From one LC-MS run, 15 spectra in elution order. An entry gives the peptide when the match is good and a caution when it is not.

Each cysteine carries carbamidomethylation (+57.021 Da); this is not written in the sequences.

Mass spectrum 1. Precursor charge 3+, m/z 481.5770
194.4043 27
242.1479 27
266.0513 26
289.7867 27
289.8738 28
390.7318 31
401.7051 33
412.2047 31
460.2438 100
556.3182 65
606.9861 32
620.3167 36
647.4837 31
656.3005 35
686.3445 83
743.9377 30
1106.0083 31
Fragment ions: [(620.3167, "y6"), (686.3445, "b6"), (412.2047, "b7 2+"), (556.3182, "y6-CH4SO"), (460.2438, "p-CH4SO 3+")]
Candidate sequences:
1. TREGIEHGVAM(ox)AR: toss-up

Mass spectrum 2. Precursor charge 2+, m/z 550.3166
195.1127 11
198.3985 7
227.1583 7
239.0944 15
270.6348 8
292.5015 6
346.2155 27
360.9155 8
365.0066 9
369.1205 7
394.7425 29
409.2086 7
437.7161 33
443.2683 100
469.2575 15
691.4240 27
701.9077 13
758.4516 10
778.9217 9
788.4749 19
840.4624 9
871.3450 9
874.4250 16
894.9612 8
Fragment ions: [(691.4240, "y6"), (346.2155, "y6 2+"), (788.4749, "y7"), (394.7425, "y7 2+"), (443.2683, "y8 2+"), (409.2086, "b4"), (195.1127, "int. PP")]
Candidate sequences:
1. DVPPPPPKPR: very likely
Mods: none; Order taken from the database: D1-V2, P5-R10

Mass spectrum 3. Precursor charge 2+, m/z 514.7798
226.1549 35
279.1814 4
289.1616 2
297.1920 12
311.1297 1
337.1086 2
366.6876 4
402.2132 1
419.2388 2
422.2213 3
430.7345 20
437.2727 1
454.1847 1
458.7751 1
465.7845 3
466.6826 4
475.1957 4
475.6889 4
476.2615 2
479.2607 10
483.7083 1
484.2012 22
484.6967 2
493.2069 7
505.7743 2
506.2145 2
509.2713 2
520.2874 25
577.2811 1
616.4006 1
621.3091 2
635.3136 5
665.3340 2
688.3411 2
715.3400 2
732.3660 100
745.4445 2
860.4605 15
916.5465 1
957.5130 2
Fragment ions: [(419.2388, "y3"), (520.2874, "y4"), (635.3136, "y5"), (732.3660, "y6"), (366.6876, "y6 2+"), (860.4605, "y7"), (430.7345, "y7 2+"), (957.5130, "y8"), (479.2607, "y8 2+"), (297.1920, "b3"), (509.2713, "b5"), (402.2132, "y3-NH3"), (715.3400, "y6-NH3"), (422.2213, "y7-NH3 2+"), (279.1814, "b3-H2O"), (505.7743, "p-H2O 2+"), (226.1549, "int. PK")]
Candidate sequences:
1. APKPDTPFR: near certain
Mods: none; Order taken from the database: P7-R9

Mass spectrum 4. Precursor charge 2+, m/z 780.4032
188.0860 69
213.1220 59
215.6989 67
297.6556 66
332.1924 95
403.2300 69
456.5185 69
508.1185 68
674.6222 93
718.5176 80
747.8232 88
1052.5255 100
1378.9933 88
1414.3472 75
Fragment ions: [(332.1924, "y4"), (403.2300, "y5"), (1052.5255, "y10")]
Candidate sequences:
1. KLEHYVQQMAAGGK: toss-up

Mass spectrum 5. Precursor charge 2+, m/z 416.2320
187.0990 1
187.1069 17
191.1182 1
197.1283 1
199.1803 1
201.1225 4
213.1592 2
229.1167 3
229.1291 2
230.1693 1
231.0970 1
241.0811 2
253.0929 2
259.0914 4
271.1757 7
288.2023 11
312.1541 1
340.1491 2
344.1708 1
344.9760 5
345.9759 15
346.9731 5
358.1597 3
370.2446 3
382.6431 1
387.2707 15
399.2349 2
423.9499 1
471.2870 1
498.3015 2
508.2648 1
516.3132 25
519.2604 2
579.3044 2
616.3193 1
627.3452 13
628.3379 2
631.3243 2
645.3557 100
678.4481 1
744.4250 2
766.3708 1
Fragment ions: [(288.2023, "y2"), (387.2707, "y3"), (516.3132, "y4"), (645.3557, "y5"), (744.4250, "y6"), (187.1069, "b2"), (271.1757, "y2-NH3"), (370.2446, "y3-NH3"), (498.3015, "y4-H2O"), (627.3452, "y5-H2O"), (201.1225, "int. VE-CO"), (213.1592, "int. VL"), (229.1167, "int. VE"), (231.0970, "int. EE-CO"), (241.0811, "int. EE-H2O"), (259.0914, "int. EE"), (340.1491, "int. VEE-H2O"), (358.1597, "int. VEE")]
Candidate sequences:
1. SVEEVLR: near certain
Mods: none; Order taken from the database: L6-R7

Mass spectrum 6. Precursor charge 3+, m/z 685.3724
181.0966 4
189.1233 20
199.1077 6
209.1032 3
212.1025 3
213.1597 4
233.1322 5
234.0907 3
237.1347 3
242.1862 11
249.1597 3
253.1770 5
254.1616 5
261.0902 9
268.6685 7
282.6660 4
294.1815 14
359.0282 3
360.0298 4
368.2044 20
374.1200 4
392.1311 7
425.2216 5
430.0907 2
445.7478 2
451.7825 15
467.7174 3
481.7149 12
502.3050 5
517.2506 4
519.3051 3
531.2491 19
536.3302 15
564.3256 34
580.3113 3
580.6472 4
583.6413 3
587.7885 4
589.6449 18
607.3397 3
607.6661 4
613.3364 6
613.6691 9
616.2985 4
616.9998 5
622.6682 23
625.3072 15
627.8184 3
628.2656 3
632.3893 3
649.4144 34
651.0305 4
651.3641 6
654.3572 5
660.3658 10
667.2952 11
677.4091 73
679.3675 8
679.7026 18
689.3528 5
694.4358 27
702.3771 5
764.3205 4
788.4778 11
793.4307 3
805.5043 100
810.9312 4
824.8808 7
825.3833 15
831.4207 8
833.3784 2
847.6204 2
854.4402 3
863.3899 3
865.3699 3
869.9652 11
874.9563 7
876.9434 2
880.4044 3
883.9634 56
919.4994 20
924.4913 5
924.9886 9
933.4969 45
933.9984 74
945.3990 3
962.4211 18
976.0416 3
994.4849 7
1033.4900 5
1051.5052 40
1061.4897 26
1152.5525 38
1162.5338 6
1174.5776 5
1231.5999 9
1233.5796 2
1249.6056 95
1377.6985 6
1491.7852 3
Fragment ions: [(189.1233, "y2"), (702.3771, "y6"), (831.4207, "y7"), (994.4849, "y8"), (1051.5052, "y9"), (1152.5525, "y10"), (1249.6056, "y11"), (625.3072, "y11 2+"), (1377.6985, "y12"), (689.3528, "y12 2+"), (254.1616, "b2"), (368.2044, "b3"), (233.1322, "b4 2+"), (564.3256, "b5"), (282.6660, "b5 2+"), (677.4091, "b6"), (805.5043, "b7"), (451.7825, "b8 2+"), (502.3050, "b9 2+"), (883.9634, "b15 2+"), (933.4969, "b16 2+"), (1033.4900, "y9-H2O"), (517.2506, "y9-H2O 2+"), (1231.5999, "y11-H2O"), (616.2985, "y11-H2O 2+"), (237.1347, "b2-NH3"), (788.4778, "b7-NH3"), (810.9312, "b14-NH3 2+"), (874.9563, "b15-H2O 2+"), (924.4913, "b16-H2O 2+"), (924.9886, "b16-NH3 2+"), (536.3302, "a5"), (649.4144, "a6"), (679.3675, "p-H2O 3+"), (679.7026, "p-NH3 3+"), (181.0966, "int. PT-H2O"), (199.1077, "int. PT"), (212.1025, "int. PN"), (213.1597, "int. VL"), (242.1862, "int. LK"), (933.9984, "b16 2+ 13C")]
Candidate sequences:
1. RPNPVLKPTGYEREEVIG: near certain
Mods: none; Order taken from the database: R1-P2, R13-E15, I17-G18

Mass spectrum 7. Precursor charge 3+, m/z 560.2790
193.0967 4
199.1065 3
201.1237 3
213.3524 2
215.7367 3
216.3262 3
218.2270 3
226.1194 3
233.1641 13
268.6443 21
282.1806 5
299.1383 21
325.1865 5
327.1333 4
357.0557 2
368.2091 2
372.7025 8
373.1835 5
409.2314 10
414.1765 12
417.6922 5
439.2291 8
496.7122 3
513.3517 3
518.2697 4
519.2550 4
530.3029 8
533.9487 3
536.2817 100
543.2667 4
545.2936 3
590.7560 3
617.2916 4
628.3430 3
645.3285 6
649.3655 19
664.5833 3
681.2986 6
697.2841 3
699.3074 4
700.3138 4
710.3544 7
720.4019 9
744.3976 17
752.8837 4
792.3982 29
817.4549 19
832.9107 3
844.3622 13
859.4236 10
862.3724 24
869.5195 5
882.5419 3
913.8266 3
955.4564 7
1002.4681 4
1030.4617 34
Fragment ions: [(439.2291, "y3"), (536.2817, "y4"), (268.6443, "y4 2+"), (649.3655, "y5"), (325.1865, "y5 2+"), (720.4019, "y6"), (817.4549, "y7"), (409.2314, "y7 2+"), (414.1765, "b3"), (699.3074, "b6"), (862.3724, "b7"), (1030.4617, "b9"), (518.2697, "y4-H2O"), (519.2550, "y4-NH3"), (681.2986, "b6-H2O"), (844.3622, "b7-H2O"), (1002.4681, "a9"), (199.1065, "int. PT"), (282.1806, "int. PAL"), (617.2916, "int. PSTYPA")]
Candidate sequences:
1. FEHPSTYPALPTYR: near certain
Mods: none; Order taken from the database: F1-H3, P4-T6, T12-R14
Probably mixed in: YYFDNIQR, 2+, precursor 559.77. Ions: b2 327.1333, y4 530.3029, y5 645.3285, y6 792.3982, y7 955.4564

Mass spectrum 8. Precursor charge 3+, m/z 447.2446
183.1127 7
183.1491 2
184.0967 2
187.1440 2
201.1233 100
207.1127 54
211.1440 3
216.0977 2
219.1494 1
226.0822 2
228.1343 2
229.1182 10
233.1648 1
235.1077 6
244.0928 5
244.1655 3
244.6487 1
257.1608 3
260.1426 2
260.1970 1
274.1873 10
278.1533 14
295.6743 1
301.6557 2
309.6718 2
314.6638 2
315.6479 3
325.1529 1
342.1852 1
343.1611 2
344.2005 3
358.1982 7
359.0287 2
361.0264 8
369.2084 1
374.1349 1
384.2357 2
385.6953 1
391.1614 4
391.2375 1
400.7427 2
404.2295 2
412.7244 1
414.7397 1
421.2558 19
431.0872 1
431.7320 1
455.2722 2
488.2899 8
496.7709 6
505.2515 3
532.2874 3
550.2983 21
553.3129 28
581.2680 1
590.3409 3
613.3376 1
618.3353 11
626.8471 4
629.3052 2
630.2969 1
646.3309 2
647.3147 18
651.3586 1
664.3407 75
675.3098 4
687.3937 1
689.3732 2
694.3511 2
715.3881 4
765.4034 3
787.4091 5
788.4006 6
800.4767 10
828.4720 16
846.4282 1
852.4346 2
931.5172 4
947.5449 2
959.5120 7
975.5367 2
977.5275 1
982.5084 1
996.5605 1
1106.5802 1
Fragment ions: [(278.1533, "y2"), (391.2375, "y3"), (488.2899, "y4"), (244.6487, "y4 2+"), (651.3586, "y5"), (496.7709, "y8 2+"), (553.3129, "y9 2+"), (369.2084, "y9 3+"), (626.8471, "y10 2+"), (235.1077, "b2"), (618.3353, "b5"), (309.6718, "b5 2+"), (689.3732, "b6"), (852.4346, "b7"), (260.1426, "y2-H2O"), (207.1127, "a2"), (590.3409, "a5"), (342.1852, "int. PIM"), (384.2357, "int. LNR"), (455.2722, "int. LNRA"), (505.2515, "int. NRAY")]
Candidate sequences:
1. SFLNRAYPIMK: near certain
Mods: none; Order taken from the database: N4-R5, M10-K11

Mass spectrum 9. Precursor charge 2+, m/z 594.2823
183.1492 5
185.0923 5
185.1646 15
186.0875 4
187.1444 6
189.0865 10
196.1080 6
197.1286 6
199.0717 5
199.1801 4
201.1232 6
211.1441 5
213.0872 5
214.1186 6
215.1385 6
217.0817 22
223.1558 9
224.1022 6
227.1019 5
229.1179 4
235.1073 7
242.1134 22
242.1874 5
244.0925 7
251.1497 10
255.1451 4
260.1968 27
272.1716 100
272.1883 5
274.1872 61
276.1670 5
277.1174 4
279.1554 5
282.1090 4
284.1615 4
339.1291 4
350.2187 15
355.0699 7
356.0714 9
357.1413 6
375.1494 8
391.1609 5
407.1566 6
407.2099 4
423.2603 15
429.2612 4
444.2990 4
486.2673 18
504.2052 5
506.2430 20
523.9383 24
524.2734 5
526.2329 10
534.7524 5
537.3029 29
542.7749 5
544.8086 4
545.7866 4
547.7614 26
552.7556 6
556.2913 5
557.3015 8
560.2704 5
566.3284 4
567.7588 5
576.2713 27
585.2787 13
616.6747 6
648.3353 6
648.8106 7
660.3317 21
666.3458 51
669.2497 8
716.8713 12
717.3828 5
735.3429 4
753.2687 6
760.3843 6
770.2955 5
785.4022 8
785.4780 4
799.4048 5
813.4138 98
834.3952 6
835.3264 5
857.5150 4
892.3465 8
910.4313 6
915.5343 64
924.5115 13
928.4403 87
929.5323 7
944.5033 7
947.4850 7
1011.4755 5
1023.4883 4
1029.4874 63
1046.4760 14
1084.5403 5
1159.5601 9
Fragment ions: [(260.1968, "y2"), (423.2603, "y3"), (537.3029, "y4"), (666.3458, "y5"), (813.4138, "y6"), (407.2099, "y6 2+"), (928.4403, "y7"), (1029.4874, "y8"), (375.1494, "b4"), (242.1874, "y2-H2O"), (648.3353, "y5-H2O"), (910.4313, "y7-H2O"), (1011.4755, "y8-H2O"), (506.2430, "y8-H2O 2+"), (242.1134, "b3-H2O"), (357.1413, "b4-H2O"), (504.2052, "b5-H2O"), (585.2787, "p-H2O 2+"), (391.1609, "int. FEN"), (407.1566, "int. ENY")]
Candidate sequences:
1. GTTDFENYLK: near certain
Mods: none; Order taken from the database: G1-T2, L9-K10

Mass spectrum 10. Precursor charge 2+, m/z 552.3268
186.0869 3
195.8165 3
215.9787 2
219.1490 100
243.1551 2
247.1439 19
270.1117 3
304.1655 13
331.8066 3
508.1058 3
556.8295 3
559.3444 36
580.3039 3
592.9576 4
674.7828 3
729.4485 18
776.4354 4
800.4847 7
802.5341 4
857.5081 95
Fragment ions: [(559.3444, "y5"), (729.4485, "y7"), (800.4847, "y8"), (857.5081, "y9"), (247.1439, "b2"), (304.1655, "b3"), (219.1490, "a2"), (186.0869, "int. GAG")]
Candidate sequences:
1. FVGAGLPTTLK: very likely
Mods: none; Order taken from the database: F1-V2, G5-L6, P7-K11

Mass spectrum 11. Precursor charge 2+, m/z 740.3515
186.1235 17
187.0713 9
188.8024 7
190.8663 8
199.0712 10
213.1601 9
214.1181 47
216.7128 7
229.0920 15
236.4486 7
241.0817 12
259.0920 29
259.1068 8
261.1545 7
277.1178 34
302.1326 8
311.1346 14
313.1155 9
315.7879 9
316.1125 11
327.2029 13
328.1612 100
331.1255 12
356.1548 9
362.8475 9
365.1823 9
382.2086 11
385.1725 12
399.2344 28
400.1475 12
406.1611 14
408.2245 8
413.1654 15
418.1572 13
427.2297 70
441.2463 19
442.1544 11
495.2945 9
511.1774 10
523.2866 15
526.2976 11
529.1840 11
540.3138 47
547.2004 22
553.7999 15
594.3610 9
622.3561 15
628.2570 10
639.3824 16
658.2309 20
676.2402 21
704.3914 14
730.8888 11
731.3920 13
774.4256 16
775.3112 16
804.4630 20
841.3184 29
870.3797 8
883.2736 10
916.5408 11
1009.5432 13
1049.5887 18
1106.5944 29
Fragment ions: [(841.3184, "y8"), (214.1181, "b2"), (328.1612, "b3"), (427.2297, "b4"), (540.3138, "b5"), (639.3824, "b6"), (277.1178, "y2-H2O"), (406.1611, "y3-H2O"), (311.1346, "b3-NH3"), (523.2866, "b5-NH3"), (622.3561, "b6-NH3"), (186.1235, "a2"), (399.2344, "a4"), (316.1125, "int. GEE"), (327.2029, "int. NVI"), (331.1255, "int. GSGE"), (441.2463, "int. NNVI")]
Candidate sequences:
1. VNNVIVSGSGEEEF: very likely
Mods: none; Order taken from the database: V1-N2, S7-F14

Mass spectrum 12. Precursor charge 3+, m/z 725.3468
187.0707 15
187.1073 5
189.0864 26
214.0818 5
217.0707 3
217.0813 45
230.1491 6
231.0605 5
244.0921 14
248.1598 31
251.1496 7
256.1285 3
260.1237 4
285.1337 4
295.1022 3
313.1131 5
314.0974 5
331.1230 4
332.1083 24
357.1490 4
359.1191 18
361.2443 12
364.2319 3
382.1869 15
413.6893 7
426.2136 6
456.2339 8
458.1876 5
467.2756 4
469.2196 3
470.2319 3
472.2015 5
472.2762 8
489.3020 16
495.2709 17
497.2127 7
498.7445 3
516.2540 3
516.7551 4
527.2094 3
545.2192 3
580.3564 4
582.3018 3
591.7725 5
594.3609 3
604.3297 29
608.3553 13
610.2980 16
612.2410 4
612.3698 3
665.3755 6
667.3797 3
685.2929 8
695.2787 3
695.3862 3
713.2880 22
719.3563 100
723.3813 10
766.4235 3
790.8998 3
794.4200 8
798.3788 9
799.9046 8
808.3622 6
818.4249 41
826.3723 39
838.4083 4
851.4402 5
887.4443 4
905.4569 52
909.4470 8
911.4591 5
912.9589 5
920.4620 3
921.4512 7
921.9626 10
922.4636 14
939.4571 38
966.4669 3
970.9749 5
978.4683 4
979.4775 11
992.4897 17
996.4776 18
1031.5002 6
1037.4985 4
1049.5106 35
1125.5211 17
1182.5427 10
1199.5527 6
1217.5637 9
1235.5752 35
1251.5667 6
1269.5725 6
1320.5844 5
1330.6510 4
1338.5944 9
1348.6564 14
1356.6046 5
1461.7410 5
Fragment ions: [(248.1598, "y2"), (361.2443, "y3"), (489.3020, "y4"), (604.3297, "y5"), (719.3563, "y6"), (818.4249, "y7"), (905.4569, "y8"), (992.4897, "y9"), (1049.5106, "y10"), (1235.5752, "y12"), (1348.6564, "y13"), (1461.7410, "y14"), (799.9046, "y15 2+"), (921.9626, "y17 2+"), (979.4775, "y18 2+"), (217.0813, "b2"), (332.1083, "b3"), (713.2880, "b6"), (357.1490, "b6 2+"), (826.3723, "b7"), (413.6893, "b7 2+"), (939.4571, "b8"), (470.2319, "b8 2+"), (996.4776, "b9"), (498.7445, "b9 2+"), (1125.5211, "b10"), (1182.5427, "b11"), (591.7725, "b11 2+"), (1269.5725, "b12"), (1356.6046, "b13"), (230.1491, "y2-H2O"), (472.2762, "y4-NH3"), (887.4443, "y8-H2O"), (1031.5002, "y10-H2O"), (516.2540, "y10-H2O 2+"), (1217.5637, "y12-H2O"), (1330.6510, "y13-H2O"), (790.8998, "y15-H2O 2+"), (912.9589, "y17-H2O 2+"), (314.0974, "b3-H2O"), (695.2787, "b6-H2O"), (808.3622, "b7-H2O"), (921.4512, "b8-H2O"), (978.4683, "b9-H2O"), (1251.5667, "b12-H2O"), (1338.5944, "b13-H2O"), (189.0864, "a2"), (685.2929, "a6"), (798.3788, "a7"), (911.4591, "a8"), (187.0707, "int. GE"), (187.1073, "int. SV"), (231.0605, "int. DD"), (244.0921, "int. DQ"), (251.1496, "int. HL"), (285.1337, "int. FH"), (331.1230, "int. GEGS"), (359.1191, "int. DDQ"), (364.2319, "int. HLI"), (382.1869, "int. PFH"), (458.1876, "int. VDDQ"), (472.2015, "int. DDQI"), (495.2709, "int. PFHL"), (497.2127, "int. DPFH"), (608.3553, "int. PFHLI"), (665.3755, "int. PFHLIG"), (516.7551, "y10-H2O 2+ 13C"), (922.4636, "y17 2+ 13C")]
Candidate sequences:
1. TDDPFHLIGEGSSVDDQITK: near certain
Mods: none; Order taken from the database: T1-D2, P4-F5, T19-K20

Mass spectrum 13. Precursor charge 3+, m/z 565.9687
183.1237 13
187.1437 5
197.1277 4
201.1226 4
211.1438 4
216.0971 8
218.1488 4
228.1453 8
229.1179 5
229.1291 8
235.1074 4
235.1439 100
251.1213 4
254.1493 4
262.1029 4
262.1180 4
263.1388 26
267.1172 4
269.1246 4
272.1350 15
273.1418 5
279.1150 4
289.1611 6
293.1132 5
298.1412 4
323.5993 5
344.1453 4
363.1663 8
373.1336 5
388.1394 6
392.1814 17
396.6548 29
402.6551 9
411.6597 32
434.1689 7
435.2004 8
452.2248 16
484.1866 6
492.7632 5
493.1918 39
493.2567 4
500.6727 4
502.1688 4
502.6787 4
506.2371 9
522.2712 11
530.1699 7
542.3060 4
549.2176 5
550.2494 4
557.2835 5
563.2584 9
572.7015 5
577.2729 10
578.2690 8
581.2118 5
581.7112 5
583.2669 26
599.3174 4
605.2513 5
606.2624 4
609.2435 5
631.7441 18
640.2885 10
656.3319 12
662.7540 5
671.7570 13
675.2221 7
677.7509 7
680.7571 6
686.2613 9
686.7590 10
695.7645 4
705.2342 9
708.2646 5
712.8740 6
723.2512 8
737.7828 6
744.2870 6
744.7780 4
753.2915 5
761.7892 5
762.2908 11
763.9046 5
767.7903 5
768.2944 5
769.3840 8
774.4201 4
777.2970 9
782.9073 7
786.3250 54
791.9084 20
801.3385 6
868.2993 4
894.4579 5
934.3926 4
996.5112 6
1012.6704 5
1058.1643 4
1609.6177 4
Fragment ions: [(218.1488, "y2"), (769.3840, "y7"), (996.5112, "y9"), (656.3319, "y12 2+"), (712.8740, "y13 2+"), (791.9084, "y15 2+"), (201.1226, "y2-NH3"), (782.9073, "y15-H2O 2+"), (254.1493, "b3-H2O")]
Candidate sequences:
1. IGTLDSLVQHADDLAK: very likely
Mods: none; Order taken from the database: G2-T3, D5-L7, V8-Q9, H10-L14, A15-K16

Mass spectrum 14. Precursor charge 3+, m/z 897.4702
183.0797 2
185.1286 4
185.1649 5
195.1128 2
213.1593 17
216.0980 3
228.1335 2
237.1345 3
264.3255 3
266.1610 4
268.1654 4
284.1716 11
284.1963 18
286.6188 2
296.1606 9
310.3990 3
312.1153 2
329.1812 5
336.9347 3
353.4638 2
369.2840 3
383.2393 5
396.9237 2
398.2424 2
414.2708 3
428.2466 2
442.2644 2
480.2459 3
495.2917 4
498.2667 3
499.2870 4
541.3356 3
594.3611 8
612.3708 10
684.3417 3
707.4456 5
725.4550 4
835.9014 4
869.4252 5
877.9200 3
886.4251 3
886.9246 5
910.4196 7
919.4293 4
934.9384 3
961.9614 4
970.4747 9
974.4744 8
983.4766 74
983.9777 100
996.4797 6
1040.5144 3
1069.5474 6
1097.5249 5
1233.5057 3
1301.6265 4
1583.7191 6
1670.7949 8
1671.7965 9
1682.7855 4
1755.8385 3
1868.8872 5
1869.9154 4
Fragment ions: [(284.1716, "y2"), (383.2393, "y3"), (498.2667, "y4"), (684.3417, "y5"), (869.4252, "y7"), (970.4747, "y8"), (1069.5474, "y9"), (1301.6265, "y11"), (1670.7949, "y15"), (835.9014, "y15 2+"), (886.4251, "y16 2+"), (1868.8872, "y17"), (983.4766, "y18 2+"), (213.1593, "b2"), (284.1963, "b3"), (612.3708, "b7"), (725.4550, "b8"), (266.1610, "y2-H2O"), (974.4744, "y18-H2O 2+"), (594.3611, "b7-H2O"), (707.4456, "b8-H2O"), (185.1649, "a2"), (185.1286, "int. LA"), (195.1128, "int. PP"), (216.0980, "int. TGG"), (228.1335, "int. GGL"), (237.1345, "int. VH"), (268.1654, "int. GLP"), (296.1606, "int. PPT"), (329.1812, "int. LTGG"), (480.2459, "int. PPTPS"), (886.9246, "y16 2+ 13C"), (983.9777, "y18 2+ 13C"), (1671.7965, "y15 13C")]
Candidate sequences:
1. VLALTGGLPPTPSGQTMVTGQWDVHK: near certain
Mods: none; Order taken from the database: V1-L2, L4-G7, P12-Q15, T16-M17, G20-Q21, H25-K26

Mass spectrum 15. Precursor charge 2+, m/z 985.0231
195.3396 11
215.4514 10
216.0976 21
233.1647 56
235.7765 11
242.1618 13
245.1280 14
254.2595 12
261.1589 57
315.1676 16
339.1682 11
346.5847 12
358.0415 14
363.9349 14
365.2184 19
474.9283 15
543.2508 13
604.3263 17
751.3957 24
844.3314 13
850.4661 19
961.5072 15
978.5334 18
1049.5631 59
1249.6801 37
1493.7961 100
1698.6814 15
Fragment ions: [(604.3263, "y6"), (751.3957, "y7"), (850.4661, "y8"), (978.5334, "y9"), (1049.5631, "y10"), (1249.6801, "y12"), (1493.7961, "y14"), (261.1589, "b2"), (315.1676, "y3-H2O"), (961.5072, "y9-NH3"), (233.1647, "a2"), (216.0976, "int. SQ"), (245.1280, "int. PF")]
Candidate sequences:
1. FLSQPFTVAQVFTGIEGK: very likely
Mods: none; Order taken from the database: F1-L2, S3-Q4, P5-F6, T7-V8, T13-K18

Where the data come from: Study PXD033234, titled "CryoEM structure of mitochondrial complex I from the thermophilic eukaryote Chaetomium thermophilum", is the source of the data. This sample is of Thermochaetoides thermophila origin. Sample conditions: material: purified mitochondrial complex I. The digestion used trypsin. For these measurements the instrument was Orbitrap Fusion Lumos and fragmentation was done by HCD.